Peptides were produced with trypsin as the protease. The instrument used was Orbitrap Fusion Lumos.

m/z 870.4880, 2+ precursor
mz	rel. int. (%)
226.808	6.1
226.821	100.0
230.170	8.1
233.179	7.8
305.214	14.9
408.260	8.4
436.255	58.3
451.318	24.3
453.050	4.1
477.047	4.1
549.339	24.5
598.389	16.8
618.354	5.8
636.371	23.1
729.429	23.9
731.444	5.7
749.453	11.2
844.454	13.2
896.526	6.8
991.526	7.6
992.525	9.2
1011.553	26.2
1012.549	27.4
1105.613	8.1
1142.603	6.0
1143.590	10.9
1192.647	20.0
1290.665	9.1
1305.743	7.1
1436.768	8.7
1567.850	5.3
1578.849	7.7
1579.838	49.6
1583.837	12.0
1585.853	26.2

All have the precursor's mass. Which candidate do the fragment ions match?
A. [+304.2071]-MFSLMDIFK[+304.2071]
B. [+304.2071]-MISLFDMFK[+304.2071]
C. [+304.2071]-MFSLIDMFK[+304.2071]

B, namely [+304.2071]-MISLFDMFK[+304.2071].

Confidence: secure
Peak labels: 305.214 (tag ion), 408.260 (a1), 436.255 (b1), 451.318 (y1), 549.339 (b2), 598.389 (y2), 618.354 (b3-H2O), 636.371 (b3), 729.429 (y3), 731.444 (b4-H2O), 749.453 (b4), 844.454 (y4), 896.526 (b5), 991.526 (y5), 992.525 (y5 M+1), 1011.553 (b6), 1012.549 (b6 M+1), 1142.603 (b7)